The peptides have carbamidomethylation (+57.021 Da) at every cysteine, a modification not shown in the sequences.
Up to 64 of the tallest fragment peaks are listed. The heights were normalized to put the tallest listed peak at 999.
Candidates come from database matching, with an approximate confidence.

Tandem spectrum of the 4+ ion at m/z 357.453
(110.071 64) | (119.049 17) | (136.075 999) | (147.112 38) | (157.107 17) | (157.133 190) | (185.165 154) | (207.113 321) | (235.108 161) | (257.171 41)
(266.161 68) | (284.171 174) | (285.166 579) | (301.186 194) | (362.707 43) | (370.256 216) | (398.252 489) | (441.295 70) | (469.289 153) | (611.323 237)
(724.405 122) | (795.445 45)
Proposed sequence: RQLAYAINNVHK
P(correct): 0.99
Other contenders: n/a
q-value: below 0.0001
From protein: Small ribosomal subunit protein bS6 (rpsF, Q88DE8)
Position in protein: 45-56
Organism: Pseudomonas putida
What each peak is: 110.071 -> immonium H; 136.075 -> immonium Y; 147.112 -> y1; 207.113 -> internal AY-CO; 235.108 -> internal AY; 257.171 -> a2; 266.161 -> y2-H2O; 284.171 -> y2; 285.166 -> b2; 362.707 -> y6++; 370.256 -> a3; 398.252 -> b3; 441.295 -> a4; 469.289 -> b4; 611.323 -> y5; 724.405 -> y6; 795.445 -> y7

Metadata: The sample analysed here came from Pseudomonas putida KT2440. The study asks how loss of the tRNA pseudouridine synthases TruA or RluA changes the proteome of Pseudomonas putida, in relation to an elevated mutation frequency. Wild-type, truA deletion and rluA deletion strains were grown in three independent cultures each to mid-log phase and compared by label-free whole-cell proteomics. The sample: strain: PaW85 (KT2440 isogenic); material: whole cells; genotype: wild type; medium: M9 glucose + casamino acids; time: mid-log phase. Digestion enzyme: trypsin. Acquisition was done on LTQ Orbitrap XL.